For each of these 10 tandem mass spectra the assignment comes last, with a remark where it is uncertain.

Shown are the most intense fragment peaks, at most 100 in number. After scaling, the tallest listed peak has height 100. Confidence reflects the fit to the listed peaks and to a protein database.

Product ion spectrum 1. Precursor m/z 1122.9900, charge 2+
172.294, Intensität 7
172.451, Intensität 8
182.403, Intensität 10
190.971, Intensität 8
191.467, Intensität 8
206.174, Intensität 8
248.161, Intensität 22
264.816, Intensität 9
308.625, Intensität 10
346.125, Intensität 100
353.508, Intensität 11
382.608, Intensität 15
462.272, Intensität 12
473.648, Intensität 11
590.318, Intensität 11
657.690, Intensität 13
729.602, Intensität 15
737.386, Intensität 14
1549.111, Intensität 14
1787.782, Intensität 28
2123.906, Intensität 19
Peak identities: 248.16 -> y2 +TK | 590.32 -> y5 +ENV | 737.39 -> y6 +F | 346.13 -> b3 +TED
Potential peptides:
1. TEDISSNSSQQDTDFENVTK [0.60]

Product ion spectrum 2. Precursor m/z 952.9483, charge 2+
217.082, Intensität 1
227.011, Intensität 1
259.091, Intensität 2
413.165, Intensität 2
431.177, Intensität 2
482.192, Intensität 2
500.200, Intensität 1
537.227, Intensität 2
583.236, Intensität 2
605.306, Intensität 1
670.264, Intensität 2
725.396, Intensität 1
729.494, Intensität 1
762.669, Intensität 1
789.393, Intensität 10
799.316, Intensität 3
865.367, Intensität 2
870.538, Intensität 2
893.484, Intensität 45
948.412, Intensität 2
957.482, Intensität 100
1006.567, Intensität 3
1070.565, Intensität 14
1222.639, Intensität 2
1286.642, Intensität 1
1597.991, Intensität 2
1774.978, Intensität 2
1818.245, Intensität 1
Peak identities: 605.31 -> y5 | 789.39 -> y7 +PS | 957.48 -> y9 +PA | 1070.57 -> y10 +I | 1286.64 -> y12 +SE | 259.09 -> b2 +EE | 431.18 -> b4 +AT | 948.41 -> b9 | 725.40 -> y7-CH4SO | 893.48 -> y9-CH4SO | 1006.57 -> y10-CH4SO | 1222.64 -> y12-CH4SO | 413.17 -> b4-H2O | 500.20 -> b5-H2O | 217.08 -> int(SE)
Potential peptides:
1. EEATSTSEIPAPSPM(ox)VSR [0.90]
Modified residues: oxidation on M15; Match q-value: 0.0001

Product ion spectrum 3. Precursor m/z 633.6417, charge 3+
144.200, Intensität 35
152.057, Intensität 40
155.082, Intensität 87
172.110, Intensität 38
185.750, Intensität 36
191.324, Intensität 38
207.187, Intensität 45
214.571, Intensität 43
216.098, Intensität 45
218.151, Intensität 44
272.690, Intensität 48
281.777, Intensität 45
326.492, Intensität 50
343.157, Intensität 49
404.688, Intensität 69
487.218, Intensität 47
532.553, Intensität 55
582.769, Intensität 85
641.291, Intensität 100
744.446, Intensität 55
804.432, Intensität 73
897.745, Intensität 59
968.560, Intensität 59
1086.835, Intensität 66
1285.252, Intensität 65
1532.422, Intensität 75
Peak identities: 218.15 -> y2 +AK | 155.08 -> b2 +GP | 641.29 -> b6
Potential peptides:
1. GPENKDPQTESQQLEAK [0.60]

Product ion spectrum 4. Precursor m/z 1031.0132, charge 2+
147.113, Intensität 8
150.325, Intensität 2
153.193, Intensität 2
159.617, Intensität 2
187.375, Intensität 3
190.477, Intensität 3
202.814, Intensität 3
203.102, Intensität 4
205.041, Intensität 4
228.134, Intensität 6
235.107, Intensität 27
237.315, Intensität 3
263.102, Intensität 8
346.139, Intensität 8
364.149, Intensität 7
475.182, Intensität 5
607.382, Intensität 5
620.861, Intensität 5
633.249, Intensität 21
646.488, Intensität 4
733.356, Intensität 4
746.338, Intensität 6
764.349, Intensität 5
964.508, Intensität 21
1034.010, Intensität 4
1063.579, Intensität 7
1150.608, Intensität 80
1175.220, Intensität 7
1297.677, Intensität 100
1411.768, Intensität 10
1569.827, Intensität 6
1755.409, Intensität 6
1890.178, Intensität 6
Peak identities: 147.11 -> y1 +K | 607.38 -> y5 | 964.51 -> y8 +NQD | 1063.58 -> y9 +V | 1150.61 -> y10 +S | 1297.68 -> y11 +F | 263.10 -> b2 +DF | 364.15 -> b3 +T | 764.35 -> b7 | 346.14 -> b3-H2O | 475.18 -> b4-H2O | 633.25 -> b6-H2O | 746.34 -> b7-H2O | 235.11 -> a2
Potential peptides:
1. DFTEGTLFSVNQDFSLIK [0.90]
Modified residues: none; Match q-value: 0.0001

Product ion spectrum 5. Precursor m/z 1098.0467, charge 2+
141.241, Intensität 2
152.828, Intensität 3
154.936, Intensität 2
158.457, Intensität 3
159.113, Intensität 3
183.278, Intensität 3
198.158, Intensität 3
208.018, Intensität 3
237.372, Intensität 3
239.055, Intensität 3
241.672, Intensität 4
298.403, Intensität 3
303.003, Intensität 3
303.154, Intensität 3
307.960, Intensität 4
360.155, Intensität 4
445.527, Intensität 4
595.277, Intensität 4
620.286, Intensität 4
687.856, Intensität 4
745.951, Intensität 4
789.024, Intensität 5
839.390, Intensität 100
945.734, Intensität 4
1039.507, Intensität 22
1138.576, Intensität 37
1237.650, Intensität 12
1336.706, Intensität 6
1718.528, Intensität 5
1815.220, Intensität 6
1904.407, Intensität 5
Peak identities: 1138.58 -> y9 | 1237.65 -> y10 +V | 595.28 -> b5
Potential peptides:
1. (pyro)-QQQNLYEAVRSDRNLYSK [0.60]

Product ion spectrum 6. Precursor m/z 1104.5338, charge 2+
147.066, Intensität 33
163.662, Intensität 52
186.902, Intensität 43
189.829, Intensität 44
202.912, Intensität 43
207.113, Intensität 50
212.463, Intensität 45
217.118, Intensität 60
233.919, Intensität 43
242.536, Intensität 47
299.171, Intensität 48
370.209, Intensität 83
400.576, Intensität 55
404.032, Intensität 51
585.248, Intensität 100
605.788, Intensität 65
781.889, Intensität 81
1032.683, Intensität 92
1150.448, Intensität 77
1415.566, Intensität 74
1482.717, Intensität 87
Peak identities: 217.12 -> y2 +TP | 299.17 -> b4 | 370.21 -> b5 +A | 1482.72 -> b14
Potential peptides:
1. AGLGAWVEKPTEQDQFSFTP [0.60]

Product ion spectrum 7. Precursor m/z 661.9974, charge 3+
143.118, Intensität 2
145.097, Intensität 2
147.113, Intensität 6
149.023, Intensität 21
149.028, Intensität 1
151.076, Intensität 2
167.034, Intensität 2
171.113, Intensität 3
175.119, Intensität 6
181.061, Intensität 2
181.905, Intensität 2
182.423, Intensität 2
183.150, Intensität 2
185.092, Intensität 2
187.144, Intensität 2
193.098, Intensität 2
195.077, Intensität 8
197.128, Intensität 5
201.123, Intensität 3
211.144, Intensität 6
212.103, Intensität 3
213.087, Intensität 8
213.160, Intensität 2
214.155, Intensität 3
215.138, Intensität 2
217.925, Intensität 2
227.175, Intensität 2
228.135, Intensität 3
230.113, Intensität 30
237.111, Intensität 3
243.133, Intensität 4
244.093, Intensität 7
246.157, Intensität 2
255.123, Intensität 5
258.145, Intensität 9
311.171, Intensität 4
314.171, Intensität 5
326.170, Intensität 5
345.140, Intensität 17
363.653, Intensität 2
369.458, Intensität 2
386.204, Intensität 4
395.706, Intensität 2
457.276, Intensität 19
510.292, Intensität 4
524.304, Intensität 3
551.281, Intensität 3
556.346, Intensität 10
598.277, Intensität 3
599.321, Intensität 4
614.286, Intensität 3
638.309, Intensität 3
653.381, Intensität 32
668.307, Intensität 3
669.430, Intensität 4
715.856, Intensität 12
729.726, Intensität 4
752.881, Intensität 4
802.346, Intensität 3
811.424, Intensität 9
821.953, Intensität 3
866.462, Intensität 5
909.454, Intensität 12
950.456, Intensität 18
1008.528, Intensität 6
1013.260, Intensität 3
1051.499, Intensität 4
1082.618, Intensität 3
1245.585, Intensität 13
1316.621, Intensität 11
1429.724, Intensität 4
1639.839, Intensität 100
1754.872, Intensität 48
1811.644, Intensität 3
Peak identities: 147.11 -> y1 +K | 551.28 -> y4 +FEQ | 950.46 -> y8 | 1051.50 -> y9 +T | 1245.59 -> y11 +GH | 1316.62 -> y12 +A | 1639.84 -> y15 +PLL | 1754.87 -> y16 +D | 230.11 -> b2 +TQ | 345.14 -> b3 +D | 258.15 -> y2-NH3 | 386.20 -> y3-H2O | 614.29 -> y11-H2O^2 | 811.42 -> y15-H2O^2 | 212.10 -> b2-H2O | 213.09 -> b2-NH3 | 143.12 -> int(GL-CO) | 171.11 -> int(GL) | 183.15 -> int(PL-CO) | 211.14 -> int(PL) | 227.18 -> int(LL) | 244.09 -> int(QD) | 326.17 -> int(DPL)
Potential peptides:
1. TQDPLLAGHTGLDNFEQK [0.99]
Modified residues: none; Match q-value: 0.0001

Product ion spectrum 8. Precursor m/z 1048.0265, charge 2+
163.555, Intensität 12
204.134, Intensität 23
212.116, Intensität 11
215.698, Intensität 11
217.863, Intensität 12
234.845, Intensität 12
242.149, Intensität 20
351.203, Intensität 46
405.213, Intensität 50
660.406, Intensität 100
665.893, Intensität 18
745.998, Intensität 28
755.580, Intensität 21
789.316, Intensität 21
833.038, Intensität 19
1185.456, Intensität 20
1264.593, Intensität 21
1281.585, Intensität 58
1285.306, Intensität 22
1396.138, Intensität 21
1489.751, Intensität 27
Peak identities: 204.13 -> y2 +GK | 351.20 -> y3 +F | 660.41 -> y6 +PVI | 242.15 -> b2 +IQ | 405.21 -> b3 +Y
Potential peptides:
1. IQYMAGEDQSQALPVIFGK [0.90]
Modified residues: none; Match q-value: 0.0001

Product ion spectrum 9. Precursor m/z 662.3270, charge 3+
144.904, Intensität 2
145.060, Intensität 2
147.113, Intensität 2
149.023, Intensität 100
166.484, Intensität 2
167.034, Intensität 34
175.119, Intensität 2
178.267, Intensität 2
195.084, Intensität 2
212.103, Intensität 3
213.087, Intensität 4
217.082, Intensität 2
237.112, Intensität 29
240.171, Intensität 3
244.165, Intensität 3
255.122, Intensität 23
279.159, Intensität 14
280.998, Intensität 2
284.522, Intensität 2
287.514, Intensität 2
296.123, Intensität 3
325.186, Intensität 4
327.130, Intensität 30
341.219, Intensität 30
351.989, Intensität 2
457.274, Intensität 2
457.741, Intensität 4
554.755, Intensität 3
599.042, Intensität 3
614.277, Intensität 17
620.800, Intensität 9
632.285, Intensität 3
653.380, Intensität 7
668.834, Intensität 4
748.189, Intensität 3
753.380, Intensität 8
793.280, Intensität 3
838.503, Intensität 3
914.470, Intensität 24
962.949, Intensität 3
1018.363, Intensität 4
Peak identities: 147.11 -> y1 +K | 244.17 -> y2 +P | 341.22 -> y3 +P | 914.47 -> y8 | 457.74 -> y8^2 | 620.80 -> y11^2 +PND | 632.29 -> b6 | 668.83 -> y12-NH3^2 | 213.09 -> b2-H2O | 614.28 -> b6-H2O | 325.19 -> int(LPN) | 327.13 -> int(PND)
Potential peptides:
1. ETTSNVLPNDPFNTNPPK [0.90]
Modified residues: none; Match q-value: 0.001

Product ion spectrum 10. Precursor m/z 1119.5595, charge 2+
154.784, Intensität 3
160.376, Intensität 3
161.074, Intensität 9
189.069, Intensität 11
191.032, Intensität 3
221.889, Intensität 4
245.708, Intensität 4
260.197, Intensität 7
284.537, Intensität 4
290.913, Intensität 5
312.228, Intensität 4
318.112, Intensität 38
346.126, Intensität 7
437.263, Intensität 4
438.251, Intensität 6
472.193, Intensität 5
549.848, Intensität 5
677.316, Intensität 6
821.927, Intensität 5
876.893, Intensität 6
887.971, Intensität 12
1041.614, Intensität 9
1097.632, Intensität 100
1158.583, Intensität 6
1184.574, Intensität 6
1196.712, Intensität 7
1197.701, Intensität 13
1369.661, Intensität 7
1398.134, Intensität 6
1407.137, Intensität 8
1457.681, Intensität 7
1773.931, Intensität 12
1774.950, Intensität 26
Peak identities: 260.20 -> y2 +LK | 1097.63 -> y11 | 1773.93 -> y17 | 189.07 -> b2 +GM | 318.11 -> b3 +E | 161.07 -> a2 | 677.32 -> int(PSTYEV)
Potential peptides:
1. GMEFPSTYEVGPGQQLGSILK [0.90]
Modified residues: none; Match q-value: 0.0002

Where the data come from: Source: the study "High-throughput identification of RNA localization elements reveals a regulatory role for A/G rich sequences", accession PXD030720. Source species: Mus musculus. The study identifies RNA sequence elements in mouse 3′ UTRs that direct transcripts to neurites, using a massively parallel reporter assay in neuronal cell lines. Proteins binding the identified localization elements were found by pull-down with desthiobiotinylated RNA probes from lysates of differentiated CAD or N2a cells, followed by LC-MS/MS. The digest was prepared with trypsin. Instrument | Q Exactive HF. Fragment m/z values are singly charged equivalents where a charge could be assigned, and as recorded otherwise.